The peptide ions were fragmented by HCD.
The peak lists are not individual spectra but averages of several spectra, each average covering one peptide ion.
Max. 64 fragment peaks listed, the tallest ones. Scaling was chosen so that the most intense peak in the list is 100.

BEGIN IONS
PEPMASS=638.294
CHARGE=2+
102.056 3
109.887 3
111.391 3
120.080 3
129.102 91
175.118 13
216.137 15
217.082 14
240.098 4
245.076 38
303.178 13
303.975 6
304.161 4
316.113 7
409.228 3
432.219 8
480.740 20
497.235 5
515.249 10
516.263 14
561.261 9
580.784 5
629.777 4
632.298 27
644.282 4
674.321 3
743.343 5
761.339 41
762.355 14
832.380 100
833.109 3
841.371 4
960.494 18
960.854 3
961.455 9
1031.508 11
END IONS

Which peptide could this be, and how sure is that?
DEAKAEAEQER
Estimated probability: 0.99
Other possibilities: none in contention

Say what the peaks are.
832.38 (y7), 761.34 (y6), 245.08 (b2), 632.30 (y5), 480.74 (y8^2), 516.26 (y9^2), 217.08 (a2), 175.12 (y1), 1031.51 (y9), 515.25 (b5), 561.26 (y4), 432.22 (y3), 316.11 (b3), 497.24 (b5-18), 580.78 (y10^2), 629.78 (precursor-17^2), 304.16 (y2), 644.28 (b6), 102.06 (imm(E))

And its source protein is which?
ATP synthase subunit b (atpF, P0ABA0), residues 88 to 98.